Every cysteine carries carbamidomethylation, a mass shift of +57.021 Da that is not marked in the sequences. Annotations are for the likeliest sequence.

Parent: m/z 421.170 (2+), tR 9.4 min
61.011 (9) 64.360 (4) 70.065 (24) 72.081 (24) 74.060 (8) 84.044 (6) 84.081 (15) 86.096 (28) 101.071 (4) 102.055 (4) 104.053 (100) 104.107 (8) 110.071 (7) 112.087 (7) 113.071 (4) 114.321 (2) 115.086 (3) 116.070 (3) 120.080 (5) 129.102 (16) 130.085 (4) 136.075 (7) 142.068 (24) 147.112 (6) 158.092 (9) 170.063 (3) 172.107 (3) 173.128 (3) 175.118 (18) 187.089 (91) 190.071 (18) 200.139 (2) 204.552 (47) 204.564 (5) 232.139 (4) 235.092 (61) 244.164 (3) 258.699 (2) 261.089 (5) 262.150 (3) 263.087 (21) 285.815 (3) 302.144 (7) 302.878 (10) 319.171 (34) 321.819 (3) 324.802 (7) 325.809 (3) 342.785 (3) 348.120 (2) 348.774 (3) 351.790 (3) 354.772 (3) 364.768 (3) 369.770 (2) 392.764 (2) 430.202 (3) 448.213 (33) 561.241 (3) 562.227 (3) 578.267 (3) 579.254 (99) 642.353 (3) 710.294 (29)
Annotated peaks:
175.118 → y1
232.139 → y2
319.171 → y3
448.213 → y4
579.254 → y5
710.294 → y6
263.087 → b2
158.092 → y1-NH3
302.144 → y3-NH3
430.202 → y4-H2O
561.241 → y5-H2O
562.227 → y5-NH3
235.092 → a2
261.089 → int. MQ[+0.9840]
348.120 → int. MQ[+0.9840]S
104.053 → immonium M
112.087 → immonium R-NH3
Assignment: MMMQ[+0.9840]SGR
Conf.: secure
Mods: deamidation on Q4; Calculated monoisotopic mass: 840.3292 Da; Intensity explained: 50%; Backbone bonds with an ion: 6 of 6; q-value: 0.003; Neutral mass: 840.325 Da

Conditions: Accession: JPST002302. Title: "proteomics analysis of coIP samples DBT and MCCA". Sample: Mus musculus. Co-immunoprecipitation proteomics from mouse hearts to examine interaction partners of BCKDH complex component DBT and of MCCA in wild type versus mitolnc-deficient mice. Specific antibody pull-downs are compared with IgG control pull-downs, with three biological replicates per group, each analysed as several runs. The peptides come from proteins digested with trypsin. Recorded with HCD fragmentation (instrument: Q Exactive).